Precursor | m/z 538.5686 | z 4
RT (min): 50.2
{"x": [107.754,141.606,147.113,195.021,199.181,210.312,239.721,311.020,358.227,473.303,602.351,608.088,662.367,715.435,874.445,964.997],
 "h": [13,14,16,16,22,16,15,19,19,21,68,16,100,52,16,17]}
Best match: IIDKKEPVVWDILENVLK
Confidence in the match: 90%
Modifications: none
Formula: C101H167N23O28
Calculated monoisotopic mass: 2150.2351 Da
Error: +4.7 ppm
Intensity explained: 68%
From protein: DNA-directed RNA polymerase subunit beta' (rpoC, F0RA29)
Organism: Cellulophaga lytica
Observed mass: 2150.245 Da
Interpreted peaks: y1 +K (147.113), y4 +NVL (473.303), y5 +E (602.351), y6 +L (715.435), y6²⁺ (358.227), b11²⁺ (662.367), a2 (199.181)

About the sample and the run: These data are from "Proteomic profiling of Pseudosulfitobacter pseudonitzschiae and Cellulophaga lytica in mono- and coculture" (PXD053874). Species in the dataset: Cellulophaga lytica and Pseudosulfitobacter pseudonitzschiae. Conditions of this sample: material: cells from agar colonies; medium: RMAR agar (1.2% agar). Digested with trypsin. MS instrument: Orbitrap Exploris 480 | fragmentation: HCD.